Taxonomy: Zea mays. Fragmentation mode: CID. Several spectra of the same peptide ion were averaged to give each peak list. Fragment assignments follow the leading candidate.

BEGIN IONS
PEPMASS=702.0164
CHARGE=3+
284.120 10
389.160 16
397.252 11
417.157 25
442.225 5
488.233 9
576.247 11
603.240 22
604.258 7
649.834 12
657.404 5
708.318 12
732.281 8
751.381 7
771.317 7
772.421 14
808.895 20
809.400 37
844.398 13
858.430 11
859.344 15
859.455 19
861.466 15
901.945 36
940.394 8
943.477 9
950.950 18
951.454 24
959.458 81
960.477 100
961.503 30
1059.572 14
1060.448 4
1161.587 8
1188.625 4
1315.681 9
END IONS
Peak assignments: 284.120 (b3-H2O+), 389.160 (b4+), 397.252 (y3+), 417.157 (int. DSVD), 488.233 (b5+), 603.240 (b6+), 649.834 (y11-NH3++), 657.404 (y5+), 751.381 (y12++), 771.317 (b7-H2O+), 772.421 (y6+), 808.895 (y13++), 809.400 (y13++ isotope), 858.430 (y14++), 859.455 (y7+), 901.945 (y15++), 943.477 (y8-NH3+), 950.950 (y16-NH3++), 951.454 (y16-NH3++ isotope), 959.458 (y16++), 1059.572 (y9+), 1315.681 (y11+)
Assignment: SVDSVDWQQVTSDFLHLK
Chance of being right: 99%
Runners-up: none close
Chemical formula: C94H142N24O31
Calculated monoisotopic mass: 2103.0273 Da
Backbone bonds with an ion: 11 of 17
Order not fixed by the main ion series: S1-V2, V10-T11, F14-L15, H16-K18